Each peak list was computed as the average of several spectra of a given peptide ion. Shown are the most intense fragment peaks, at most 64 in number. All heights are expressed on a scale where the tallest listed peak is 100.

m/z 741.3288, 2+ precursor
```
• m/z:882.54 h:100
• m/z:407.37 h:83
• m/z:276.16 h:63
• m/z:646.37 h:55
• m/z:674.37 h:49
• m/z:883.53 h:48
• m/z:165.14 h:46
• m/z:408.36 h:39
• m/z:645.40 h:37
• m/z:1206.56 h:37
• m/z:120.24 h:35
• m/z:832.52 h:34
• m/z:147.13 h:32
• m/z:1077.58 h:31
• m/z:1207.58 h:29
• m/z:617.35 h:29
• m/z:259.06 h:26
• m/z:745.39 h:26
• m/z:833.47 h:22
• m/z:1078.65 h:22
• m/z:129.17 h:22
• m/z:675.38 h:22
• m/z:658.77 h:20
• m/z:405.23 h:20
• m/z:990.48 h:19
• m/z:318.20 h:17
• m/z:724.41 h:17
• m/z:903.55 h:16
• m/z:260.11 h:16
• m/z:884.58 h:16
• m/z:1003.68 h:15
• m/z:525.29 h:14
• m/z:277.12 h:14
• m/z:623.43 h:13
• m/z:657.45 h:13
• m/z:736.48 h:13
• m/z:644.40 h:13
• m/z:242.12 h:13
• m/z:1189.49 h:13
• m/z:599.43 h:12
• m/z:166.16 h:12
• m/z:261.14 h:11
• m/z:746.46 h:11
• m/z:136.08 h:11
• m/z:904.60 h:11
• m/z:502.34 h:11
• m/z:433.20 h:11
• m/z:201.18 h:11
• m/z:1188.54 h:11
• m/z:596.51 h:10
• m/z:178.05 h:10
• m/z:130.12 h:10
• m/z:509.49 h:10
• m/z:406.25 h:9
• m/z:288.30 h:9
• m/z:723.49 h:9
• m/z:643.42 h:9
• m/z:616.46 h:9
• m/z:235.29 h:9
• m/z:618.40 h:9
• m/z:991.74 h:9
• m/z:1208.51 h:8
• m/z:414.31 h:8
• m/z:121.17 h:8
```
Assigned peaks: 276.16 b2, 674.37 y7, 1206.56 y13, 832.52 y9, 147.13 y1, 1077.58 y12, 1207.58 y13 isotope, 617.35 y6, 259.06 b2-NH3, 745.39 y8, 833.47 y9 isotope, 1078.65 y12 isotope, 129.17 y1-H2O, 675.38 y7 isotope, 405.23 b3, 990.48 y11, 318.20 y3, 903.55 y10, 1189.49 y13-NH3, 746.46 y8 isotope, 904.60 y10 isotope, 433.20 y4, 1188.54 y13-H2O, 618.40 y6 isotope
Interpretation: FQESSASAGPSDGNK [0.99]
PTMs: none
Molecular formula: C60H92N18O26
Intensity explained: 42%
Cleavages seen: 11 of 14
Order not fixed by the main ion series: F1-Q2, P10-S11, G13-N14

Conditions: organism=Zea mays. Ions fragmented via HCD. Fragment tolerance: 0.5 m/z.